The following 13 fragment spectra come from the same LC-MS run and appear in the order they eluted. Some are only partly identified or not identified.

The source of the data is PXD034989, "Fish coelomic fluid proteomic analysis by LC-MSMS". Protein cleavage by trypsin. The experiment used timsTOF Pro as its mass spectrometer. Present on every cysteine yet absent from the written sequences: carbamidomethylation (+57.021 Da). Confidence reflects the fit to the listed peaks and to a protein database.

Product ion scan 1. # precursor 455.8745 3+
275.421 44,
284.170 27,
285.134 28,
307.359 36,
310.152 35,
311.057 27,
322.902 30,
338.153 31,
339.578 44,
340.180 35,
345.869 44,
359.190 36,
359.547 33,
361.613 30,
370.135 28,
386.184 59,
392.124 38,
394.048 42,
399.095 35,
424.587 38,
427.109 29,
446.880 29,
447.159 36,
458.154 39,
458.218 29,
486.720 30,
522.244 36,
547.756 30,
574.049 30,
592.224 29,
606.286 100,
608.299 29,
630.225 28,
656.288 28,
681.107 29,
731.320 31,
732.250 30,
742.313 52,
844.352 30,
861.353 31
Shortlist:
* TFHTASDDCIAK, probability 0.60
Observed mass: 1364.602 Da
Matched peaks:
275.421 44 n/a,
284.170 27 n/a,
285.134 28 n/a,
307.359 36 n/a,
310.152 35 n/a,
311.057 27 n/a,
322.902 30 n/a,
338.153 31 n/a,
339.578 44 n/a,
340.180 35 n/a,
345.869 44 n/a,
359.190 36 n/a,
359.547 33 n/a,
361.613 30 n/a,
370.135 28 n/a,
386.184 59 b3,
392.124 38 n/a,
394.048 42 n/a,
399.095 35 n/a,
424.587 38 n/a,
427.109 29 n/a,
446.880 29 n/a,
447.159 36 n/a,
458.154 39 n/a,
458.218 29 n/a,
486.720 30 n/a,
522.244 36 n/a,
547.756 30 n/a,
574.049 30 n/a,
592.224 29 n/a,
606.286 100 y5,
608.299 29 n/a,
630.225 28 n/a,
656.288 28 n/a,
681.107 29 n/a,
731.320 31 n/a,
732.250 30 n/a,
742.313 52 b7-H2O,
844.352 30 n/a,
861.353 31 n/a

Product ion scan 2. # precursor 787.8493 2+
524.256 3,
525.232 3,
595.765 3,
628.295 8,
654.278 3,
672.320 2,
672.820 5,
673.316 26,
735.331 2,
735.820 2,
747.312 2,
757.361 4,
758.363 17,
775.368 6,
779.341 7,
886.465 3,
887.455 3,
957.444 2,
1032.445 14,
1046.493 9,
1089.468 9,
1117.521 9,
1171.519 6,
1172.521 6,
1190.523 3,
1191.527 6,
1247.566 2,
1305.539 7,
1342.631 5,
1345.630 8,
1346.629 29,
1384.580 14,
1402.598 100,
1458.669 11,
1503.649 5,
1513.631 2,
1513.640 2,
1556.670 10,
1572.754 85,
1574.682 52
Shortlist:
* ATPDTGPCFGMHQR, probability 0.99
Mods: only the fixed ones | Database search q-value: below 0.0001 | Observed mass: 1573.684 Da | Residues the ladder does not order: P7-C8, G10-R14
Matched peaks:
524.256 3 n/a,
525.232 3 b6-H2O,
595.765 3 y10^2,
628.295 8 y5,
654.278 3 n/a,
672.320 2 n/a,
672.820 5 n/a,
673.316 26 n/a,
735.331 2 n/a,
735.820 2 n/a,
747.312 2 n/a,
757.361 4 n/a,
758.363 17 n/a,
775.368 6 y6,
779.341 7 parent-NH3^2,
886.465 3 n/a,
887.455 3 n/a,
957.444 2 n/a,
1032.445 14 y8,
1046.493 9 n/a,
1089.468 9 y9,
1117.521 9 n/a,
1171.519 6 n/a,
1172.521 6 y10-H2O,
1190.523 3 y10,
1191.527 6 n/a,
1247.566 2 n/a,
1305.539 7 y11,
1342.631 5 n/a,
1345.630 8 n/a,
1346.629 29 n/a,
1384.580 14 y12-H2O,
1402.598 100 y12,
1458.669 11 n/a,
1503.649 5 y13,
1513.631 2 n/a,
1513.640 2 n/a,
1556.670 10 n/a,
1572.754 85 n/a,
1574.682 52 parent

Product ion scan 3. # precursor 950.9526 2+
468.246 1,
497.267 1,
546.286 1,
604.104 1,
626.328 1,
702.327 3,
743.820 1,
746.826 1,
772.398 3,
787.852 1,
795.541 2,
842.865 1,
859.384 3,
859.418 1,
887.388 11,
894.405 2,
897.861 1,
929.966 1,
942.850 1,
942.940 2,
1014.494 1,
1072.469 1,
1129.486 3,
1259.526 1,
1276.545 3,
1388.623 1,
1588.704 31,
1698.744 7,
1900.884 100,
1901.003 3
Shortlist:
* LAQPSQFGGQPCNFHGR, probability 0.90
Mods: only the fixed ones | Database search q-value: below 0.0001 | Observed mass: 1899.891 Da | Residues the ladder does not order: A2-Q3, P4-S5, G9-Q10, P11-R17
Matched peaks:
468.246 1 n/a,
497.267 1 b5,
546.286 1 n/a,
604.104 1 n/a,
626.328 1 n/a,
702.327 3 n/a,
743.820 1 n/a,
746.826 1 n/a,
772.398 3 b7,
787.852 1 n/a,
795.541 2 n/a,
842.865 1 n/a,
859.384 3 n/a,
859.418 1 n/a,
887.388 11 y7,
894.405 2 y16^2,
897.861 1 n/a,
929.966 1 n/a,
942.850 1 n/a,
942.940 2 n/a,
1014.494 1 b10,
1072.469 1 y9,
1129.486 3 y10,
1259.526 1 y11-NH3,
1276.545 3 y11,
1388.623 1 n/a,
1588.704 31 y14,
1698.744 7 y15-H2O,
1900.884 100 parent,
1901.003 3 n/a

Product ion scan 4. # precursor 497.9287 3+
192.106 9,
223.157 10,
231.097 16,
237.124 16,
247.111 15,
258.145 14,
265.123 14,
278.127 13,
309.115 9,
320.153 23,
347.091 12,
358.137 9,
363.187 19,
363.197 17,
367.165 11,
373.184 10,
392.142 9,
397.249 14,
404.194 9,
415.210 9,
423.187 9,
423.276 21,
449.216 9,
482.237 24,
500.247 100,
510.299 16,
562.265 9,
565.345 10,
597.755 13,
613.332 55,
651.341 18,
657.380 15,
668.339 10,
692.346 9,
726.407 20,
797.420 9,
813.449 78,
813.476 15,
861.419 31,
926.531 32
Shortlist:
* ATYTELSILHSEK, probability 0.99
Mods: none | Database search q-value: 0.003 | Observed mass: 1490.764 Da | Residues the ladder does not order: A1-E5, S11-K13
Matched peaks:
192.106 9 n/a,
223.157 10 n/a,
231.097 16 int TE,
237.124 16 n/a,
247.111 15 n/a,
258.145 14 y2-H2O,
265.123 14 n/a,
278.127 13 n/a,
309.115 9 n/a,
320.153 23 n/a,
347.091 12 n/a,
358.137 9 n/a,
363.187 19 y3,
363.197 17 n/a,
367.165 11 n/a,
373.184 10 n/a,
392.142 9 n/a,
397.249 14 n/a,
404.194 9 n/a,
415.210 9 n/a,
423.187 9 n/a,
423.276 21 n/a,
449.216 9 n/a,
482.237 24 y4-H2O,
500.247 100 y4,
510.299 16 n/a,
562.265 9 n/a,
565.345 10 n/a,
597.755 13 n/a,
613.332 55 y5,
651.341 18 y11-H2O^2,
657.380 15 n/a,
668.339 10 n/a,
692.346 9 n/a,
726.407 20 y6,
797.420 9 n/a,
813.449 78 y7,
813.476 15 n/a,
861.419 31 n/a,
926.531 32 y8

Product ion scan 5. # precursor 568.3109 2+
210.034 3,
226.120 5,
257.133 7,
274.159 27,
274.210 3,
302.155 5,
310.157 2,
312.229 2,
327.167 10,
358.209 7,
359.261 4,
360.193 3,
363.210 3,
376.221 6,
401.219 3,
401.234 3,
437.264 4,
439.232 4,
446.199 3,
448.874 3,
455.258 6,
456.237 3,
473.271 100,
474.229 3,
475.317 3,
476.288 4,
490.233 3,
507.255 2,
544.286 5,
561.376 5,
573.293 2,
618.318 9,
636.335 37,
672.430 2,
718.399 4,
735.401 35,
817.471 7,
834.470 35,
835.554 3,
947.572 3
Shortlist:
* GMLVVYPQTK, probability 0.99
Mods: none | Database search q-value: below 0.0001 | Observed mass: 1134.607 Da | Residues the ladder does not order: G1-M2, Q8-K10
Matched peaks:
210.034 3 n/a,
226.120 5 int PQ,
257.133 7 n/a,
274.159 27 a3,
274.210 3 n/a,
302.155 5 b3,
310.157 2 y5-NH3^2,
312.229 2 int LVV,
327.167 10 int PQT,
358.209 7 y3-H2O,
359.261 4 n/a,
360.193 3 int VYP,
363.210 3 n/a,
376.221 6 y3,
401.219 3 b4,
401.234 3 n/a,
437.264 4 n/a,
439.232 4 n/a,
446.199 3 n/a,
448.874 3 n/a,
455.258 6 y4-H2O,
456.237 3 y4-NH3,
473.271 100 y4,
474.229 3 n/a,
475.317 3 n/a,
476.288 4 n/a,
490.233 3 int YPQT,
507.255 2 n/a,
544.286 5 n/a,
561.376 5 n/a,
573.293 2 n/a,
618.318 9 y5-H2O,
636.335 37 y5,
672.430 2 n/a,
718.399 4 n/a,
735.401 35 y6,
817.471 7 n/a,
834.470 35 y7,
835.554 3 n/a,
947.572 3 y8

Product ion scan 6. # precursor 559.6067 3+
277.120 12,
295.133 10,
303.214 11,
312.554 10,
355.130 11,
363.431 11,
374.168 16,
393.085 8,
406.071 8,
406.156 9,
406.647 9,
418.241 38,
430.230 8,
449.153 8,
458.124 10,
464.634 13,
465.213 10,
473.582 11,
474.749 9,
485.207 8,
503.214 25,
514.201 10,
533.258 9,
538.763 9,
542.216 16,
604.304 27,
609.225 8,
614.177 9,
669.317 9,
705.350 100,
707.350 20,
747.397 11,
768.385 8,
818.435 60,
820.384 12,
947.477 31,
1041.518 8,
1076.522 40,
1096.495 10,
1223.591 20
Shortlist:
* LNEPFEEITADDRK, probability 0.99
Mods: none | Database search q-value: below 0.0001 | Observed mass: 1675.798 Da | Residues the ladder does not order: L1-P4, R13-K14
Matched peaks:
277.120 12 int FE,
295.133 10 n/a,
303.214 11 y2,
312.554 10 n/a,
355.130 11 n/a,
363.431 11 n/a,
374.168 16 int EPF,
393.085 8 n/a,
406.071 8 n/a,
406.156 9 n/a,
406.647 9 n/a,
418.241 38 y3,
430.230 8 n/a,
449.153 8 n/a,
458.124 10 n/a,
464.634 13 n/a,
465.213 10 n/a,
473.582 11 n/a,
474.749 9 n/a,
485.207 8 n/a,
503.214 25 int EPFE,
514.201 10 n/a,
533.258 9 y4,
538.763 9 y9^2,
542.216 16 n/a,
604.304 27 y5,
609.225 8 n/a,
614.177 9 n/a,
669.317 9 n/a,
705.350 100 y6,
707.350 20 n/a,
747.397 11 n/a,
768.385 8 n/a,
818.435 60 y7,
820.384 12 n/a,
947.477 31 y8,
1041.518 8 n/a,
1076.522 40 y9,
1096.495 10 n/a,
1223.591 20 y10

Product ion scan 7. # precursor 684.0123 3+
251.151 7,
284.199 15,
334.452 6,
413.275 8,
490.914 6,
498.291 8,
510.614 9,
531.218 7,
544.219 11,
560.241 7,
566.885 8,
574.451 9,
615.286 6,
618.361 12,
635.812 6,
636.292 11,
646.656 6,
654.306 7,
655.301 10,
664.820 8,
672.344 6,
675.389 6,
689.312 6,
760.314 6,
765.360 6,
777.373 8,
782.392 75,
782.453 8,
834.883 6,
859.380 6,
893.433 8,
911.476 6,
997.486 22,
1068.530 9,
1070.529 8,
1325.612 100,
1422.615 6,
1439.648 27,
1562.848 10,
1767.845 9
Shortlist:
* VAIVDINPCASQPCQLHK, probability 0.90
Mods: only the fixed ones | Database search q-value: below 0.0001 | Observed mass: 2049.015 Da | Residues the ladder does not order: V1-I3, V4-D5, P8-C9, S11-Q12, P13-K18
Matched peaks:
251.151 7 int LH,
284.199 15 b3,
334.452 6 n/a,
413.275 8 n/a,
490.914 6 n/a,
498.291 8 b5,
510.614 9 n/a,
531.218 7 n/a,
544.219 11 int PCASQ,
560.241 7 n/a,
566.885 8 n/a,
574.451 9 n/a,
615.286 6 n/a,
618.361 12 n/a,
635.812 6 n/a,
636.292 11 int PCQLH,
646.656 6 n/a,
654.306 7 y11-H2O^2,
655.301 10 n/a,
664.820 8 n/a,
672.344 6 n/a,
675.389 6 n/a,
689.312 6 n/a,
760.314 6 n/a,
765.360 6 y6-NH3,
777.373 8 n/a,
782.392 75 y6,
782.453 8 n/a,
834.883 6 n/a,
859.380 6 n/a,
893.433 8 y7-NH3,
911.476 6 n/a,
997.486 22 y8,
1068.530 9 y9,
1070.529 8 n/a,
1325.612 100 y11,
1422.615 6 y12-NH3,
1439.648 27 y12,
1562.848 10 n/a,
1767.845 9 n/a

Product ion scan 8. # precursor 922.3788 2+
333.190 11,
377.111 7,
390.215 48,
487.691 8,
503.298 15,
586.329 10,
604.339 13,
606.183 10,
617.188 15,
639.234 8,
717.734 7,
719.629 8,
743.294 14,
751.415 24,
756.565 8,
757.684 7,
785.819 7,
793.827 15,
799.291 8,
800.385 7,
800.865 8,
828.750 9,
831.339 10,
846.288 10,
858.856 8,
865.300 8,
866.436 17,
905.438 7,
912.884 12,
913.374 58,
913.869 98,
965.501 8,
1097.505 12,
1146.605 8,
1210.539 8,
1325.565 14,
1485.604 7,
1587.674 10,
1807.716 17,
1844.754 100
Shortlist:
* QETCDNDDDFTIGWK, probability 0.99
Mods: only the fixed ones | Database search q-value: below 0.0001 | Observed mass: 1842.743 Da | Residues the ladder does not order: Q1-E2, N6-D8, W14-K15
Matched peaks:
333.190 11 y2,
377.111 7 int TCD,
390.215 48 y3,
487.691 8 n/a,
503.298 15 y4,
586.329 10 y5-H2O,
604.339 13 y5,
606.183 10 n/a,
617.188 15 b5-NH3,
639.234 8 n/a,
717.734 7 n/a,
719.629 8 n/a,
743.294 14 y12^2,
751.415 24 y6,
756.565 8 n/a,
757.684 7 n/a,
785.819 7 n/a,
793.827 15 y13^2,
799.291 8 n/a,
800.385 7 n/a,
800.865 8 n/a,
828.750 9 n/a,
831.339 10 n/a,
846.288 10 n/a,
858.856 8 n/a,
865.300 8 n/a,
866.436 17 y7,
905.438 7 n/a,
912.884 12 n/a,
913.374 58 parent-H2O^2,
913.869 98 parent-NH3^2,
965.501 8 n/a,
1097.505 12 n/a,
1146.605 8 n/a,
1210.539 8 y10,
1325.565 14 y11,
1485.604 7 y12,
1587.674 10 n/a,
1807.716 17 n/a,
1844.754 100 n/a

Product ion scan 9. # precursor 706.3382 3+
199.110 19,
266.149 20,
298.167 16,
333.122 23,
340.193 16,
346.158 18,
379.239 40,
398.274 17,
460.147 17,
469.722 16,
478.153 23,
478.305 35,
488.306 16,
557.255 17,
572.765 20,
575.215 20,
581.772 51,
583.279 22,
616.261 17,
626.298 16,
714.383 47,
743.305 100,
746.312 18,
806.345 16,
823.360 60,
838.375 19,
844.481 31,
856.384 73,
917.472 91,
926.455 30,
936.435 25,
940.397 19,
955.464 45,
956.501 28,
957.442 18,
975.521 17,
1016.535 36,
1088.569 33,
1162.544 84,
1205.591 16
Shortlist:
* CTSEPPAIVPELTCATGEGK, probability 0.90
Mods: only the fixed ones | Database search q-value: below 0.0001 | Observed mass: 2115.993 Da | Residues the ladder does not order: C1-E4, P6-A7, P10-E11, T13-K20
Matched peaks:
199.110 19 n/a,
266.149 20 int PPA,
298.167 16 n/a,
333.122 23 int TCA,
340.193 16 n/a,
346.158 18 n/a,
379.239 40 n/a,
398.274 17 n/a,
460.147 17 b4-H2O,
469.722 16 n/a,
478.153 23 b4,
478.305 35 int PPAIV,
488.306 16 n/a,
557.255 17 n/a,
572.765 20 y11-H2O^2,
575.215 20 b5,
581.772 51 y11^2,
583.279 22 n/a,
616.261 17 n/a,
626.298 16 n/a,
714.383 47 n/a,
743.305 100 b7,
746.312 18 n/a,
806.345 16 y8-NH3,
823.360 60 y8,
838.375 19 b8-H2O,
844.481 31 n/a,
856.384 73 b8,
917.472 91 n/a,
926.455 30 n/a,
936.435 25 y9,
940.397 19 n/a,
955.464 45 b9,
956.501 28 n/a,
957.442 18 n/a,
975.521 17 n/a,
1016.535 36 n/a,
1088.569 33 n/a,
1162.544 84 y11,
1205.591 16 n/a

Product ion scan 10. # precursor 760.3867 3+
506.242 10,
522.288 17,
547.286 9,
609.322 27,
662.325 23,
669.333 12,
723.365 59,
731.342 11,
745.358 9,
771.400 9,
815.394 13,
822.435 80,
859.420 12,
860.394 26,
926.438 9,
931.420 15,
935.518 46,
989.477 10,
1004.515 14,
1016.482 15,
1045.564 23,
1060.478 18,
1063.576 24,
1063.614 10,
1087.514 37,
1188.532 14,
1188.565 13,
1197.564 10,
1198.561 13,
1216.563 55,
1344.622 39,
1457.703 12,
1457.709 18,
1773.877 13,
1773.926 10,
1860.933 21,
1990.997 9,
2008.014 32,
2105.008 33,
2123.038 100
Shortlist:
* GVDFSRPQEAEQLVNSFVEK, probability 0.99
Mods: none | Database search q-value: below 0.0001 | Observed mass: 2278.138 Da | Residues the ladder does not order: G1-V2, P7-E9, F17-K20
Matched peaks:
506.242 10 n/a,
522.288 17 y4,
547.286 9 n/a,
609.322 27 y5,
662.325 23 b6,
669.333 12 n/a,
723.365 59 y6,
731.342 11 n/a,
745.358 9 n/a,
771.400 9 n/a,
815.394 13 n/a,
822.435 80 y7,
859.420 12 n/a,
860.394 26 n/a,
926.438 9 n/a,
931.420 15 n/a,
935.518 46 y8,
989.477 10 n/a,
1004.515 14 y17^2,
1016.482 15 b9,
1045.564 23 y9-H2O,
1060.478 18 n/a,
1063.576 24 y9,
1063.614 10 n/a,
1087.514 37 b10,
1188.532 14 n/a,
1188.565 13 a11,
1197.564 10 n/a,
1198.561 13 b11-H2O,
1216.563 55 b11,
1344.622 39 b12,
1457.703 12 b13,
1457.709 18 n/a,
1773.877 13 n/a,
1773.926 10 y15,
1860.933 21 y16,
1990.997 9 y17-NH3,
2008.014 32 y17,
2105.008 33 y18-H2O,
2123.038 100 y18

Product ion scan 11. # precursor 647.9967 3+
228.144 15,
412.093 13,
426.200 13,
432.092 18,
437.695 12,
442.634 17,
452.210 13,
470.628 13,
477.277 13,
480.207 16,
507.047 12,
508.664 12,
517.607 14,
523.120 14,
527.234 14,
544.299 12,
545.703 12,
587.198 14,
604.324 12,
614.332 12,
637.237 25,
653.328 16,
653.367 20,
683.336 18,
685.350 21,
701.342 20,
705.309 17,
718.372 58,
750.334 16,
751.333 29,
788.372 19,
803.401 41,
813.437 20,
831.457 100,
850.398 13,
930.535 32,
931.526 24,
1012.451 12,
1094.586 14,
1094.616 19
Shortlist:
* TGGEYELVYVLNQDTIK, probability 0.90
Mods: none | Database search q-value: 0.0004 | Observed mass: 1940.968 Da | Residues the ladder does not order: T1-E6, V8-Y9, Q13-K17
Matched peaks:
228.144 15 n/a,
412.093 13 n/a,
426.200 13 n/a,
432.092 18 n/a,
437.695 12 n/a,
442.634 17 n/a,
452.210 13 n/a,
470.628 13 n/a,
477.277 13 n/a,
480.207 16 n/a,
507.047 12 n/a,
508.664 12 n/a,
517.607 14 n/a,
523.120 14 n/a,
527.234 14 n/a,
544.299 12 n/a,
545.703 12 n/a,
587.198 14 n/a,
604.324 12 y5,
614.332 12 n/a,
637.237 25 b6,
653.328 16 n/a,
653.367 20 y11^2,
683.336 18 n/a,
685.350 21 n/a,
701.342 20 y6-NH3,
705.309 17 n/a,
718.372 58 y6,
750.334 16 b7,
751.333 29 n/a,
788.372 19 n/a,
803.401 41 n/a,
813.437 20 y7-H2O,
831.457 100 y7,
850.398 13 n/a,
930.535 32 y8,
931.526 24 n/a,
1012.451 12 b9,
1094.586 14 n/a,
1094.616 19 n/a

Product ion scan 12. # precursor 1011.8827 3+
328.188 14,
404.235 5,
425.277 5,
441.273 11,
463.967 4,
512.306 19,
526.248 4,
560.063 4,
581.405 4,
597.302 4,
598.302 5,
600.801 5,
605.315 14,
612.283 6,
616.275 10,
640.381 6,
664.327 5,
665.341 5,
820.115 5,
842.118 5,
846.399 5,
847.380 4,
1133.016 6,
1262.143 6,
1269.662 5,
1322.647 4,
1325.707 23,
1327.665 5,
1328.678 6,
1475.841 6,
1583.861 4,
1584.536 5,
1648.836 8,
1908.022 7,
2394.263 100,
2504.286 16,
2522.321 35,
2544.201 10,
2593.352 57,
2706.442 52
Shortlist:
* DLVLAQPFLQFLHALPLEYNYPLYR, probability 0.90
Mods: none | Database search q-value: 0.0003 | Observed mass: 3032.626 Da | Residues the ladder does not order: D1-V3, P7-L12, H13-L15, P16-R25
Matched peaks:
328.188 14 b3,
404.235 5 n/a,
425.277 5 n/a,
441.273 11 b4,
463.967 4 n/a,
512.306 19 b5,
526.248 4 n/a,
560.063 4 n/a,
581.405 4 n/a,
597.302 4 n/a,
598.302 5 n/a,
600.801 5 n/a,
605.315 14 n/a,
612.283 6 n/a,
616.275 10 n/a,
640.381 6 n/a,
664.327 5 n/a,
665.341 5 n/a,
820.115 5 n/a,
842.118 5 n/a,
846.399 5 n/a,
847.380 4 n/a,
1133.016 6 n/a,
1262.143 6 n/a,
1269.662 5 n/a,
1322.647 4 n/a,
1325.707 23 n/a,
1327.665 5 y10,
1328.678 6 y10 iso1,
1475.841 6 n/a,
1583.861 4 n/a,
1584.536 5 n/a,
1648.836 8 y13,
1908.022 7 n/a,
2394.263 100 y19,
2504.286 16 y20-H2O,
2522.321 35 y20,
2544.201 10 n/a,
2593.352 57 y21,
2706.442 52 y22

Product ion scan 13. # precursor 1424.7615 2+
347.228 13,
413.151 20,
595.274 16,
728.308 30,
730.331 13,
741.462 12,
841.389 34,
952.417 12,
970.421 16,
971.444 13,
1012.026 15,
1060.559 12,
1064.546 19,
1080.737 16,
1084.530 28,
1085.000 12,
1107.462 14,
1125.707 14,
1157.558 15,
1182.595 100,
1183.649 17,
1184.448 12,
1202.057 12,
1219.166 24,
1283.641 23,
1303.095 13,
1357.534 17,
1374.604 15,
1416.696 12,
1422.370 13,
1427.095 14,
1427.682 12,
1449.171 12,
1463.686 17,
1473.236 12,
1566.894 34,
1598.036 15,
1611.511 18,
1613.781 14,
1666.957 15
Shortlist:
* [Gln->pyro-Glu]-QTEASIDIEIVTPDDIILQLDPVSLK, probability 0.90
Mods: cyclisation to pyroglutamate on the N-terminus | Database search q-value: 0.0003 | Observed mass: 2847.508 Da | Residues the ladder does not order: Q1-D7, I10-V11, P13-I16, I17-V23, S24-K26
Matched peaks:
347.228 13 y3,
413.151 20 n/a,
595.274 16 b6-H2O,
728.308 30 b7,
730.331 13 n/a,
741.462 12 n/a,
841.389 34 b8,
952.417 12 b9-H2O,
970.421 16 b9,
971.444 13 n/a,
1012.026 15 n/a,
1060.559 12 n/a,
1064.546 19 n/a,
1080.737 16 n/a,
1084.530 28 n/a,
1085.000 12 n/a,
1107.462 14 n/a,
1125.707 14 y10,
1157.558 15 n/a,
1182.595 100 b11,
1183.649 17 n/a,
1184.448 12 n/a,
1202.057 12 n/a,
1219.166 24 n/a,
1283.641 23 b12,
1303.095 13 n/a,
1357.534 17 n/a,
1374.604 15 n/a,
1416.696 12 n/a,
1422.370 13 n/a,
1427.095 14 n/a,
1427.682 12 n/a,
1449.171 12 n/a,
1463.686 17 n/a,
1473.236 12 n/a,
1566.894 34 n/a,
1598.036 15 n/a,
1611.511 18 n/a,
1613.781 14 n/a,
1666.957 15 y15